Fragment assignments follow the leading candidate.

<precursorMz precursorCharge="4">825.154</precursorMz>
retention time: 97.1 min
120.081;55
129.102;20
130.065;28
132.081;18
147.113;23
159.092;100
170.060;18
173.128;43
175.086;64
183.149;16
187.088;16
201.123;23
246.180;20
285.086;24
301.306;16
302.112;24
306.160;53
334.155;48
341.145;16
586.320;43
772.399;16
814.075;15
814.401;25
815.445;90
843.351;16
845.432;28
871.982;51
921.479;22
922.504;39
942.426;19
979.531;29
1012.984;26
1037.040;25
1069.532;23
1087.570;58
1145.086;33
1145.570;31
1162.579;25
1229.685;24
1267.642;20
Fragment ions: 120.081: immonium F | 129.102: y1-18 | 147.113: y1 | 159.092: immonium W | 246.180: y2 | 306.160: a2 | 334.155: b2 | 341.145: int(PGAD) | 586.320: y6 | 772.399: y7 | 845.432: y24^3 | 1012.984: y20^2 | 1069.532: y21^2 | 1162.579: b21^2 | 1267.642: y24^2
Hits:
- FWEEATPIWITNQRAGHASGAAMWPGADVK (confidence 0.90)
Modified residues: none | Formula: C150H217N41O42S | Matched intensity: 40% | Cleavages seen: 9 of 29 | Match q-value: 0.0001 | Protein: Ectonucleotide pyrophosphatase/phosphodiesterase family member 5 (Enpp5, Q9EQG7) | Precursor neutral mass: 3296.587 Da

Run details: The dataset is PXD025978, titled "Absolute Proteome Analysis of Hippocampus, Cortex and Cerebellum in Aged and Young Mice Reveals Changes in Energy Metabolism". The sample material stems from Mus musculus. Label-free total protein approach proteomics comparing young (1 month) and aged (22 month) mouse brains. Hippocampus, frontal cortex and cerebellum from five animals per age group were analysed to assess age-related changes in energy metabolism and neurotransmission proteins. The sample: strain: C57BL/10J; extract: SDS lysate, MED FASP LysC and trypsin digest. For digestion, trypsin was used. Fragmentation: HCD; instrument: Q Exactive HF.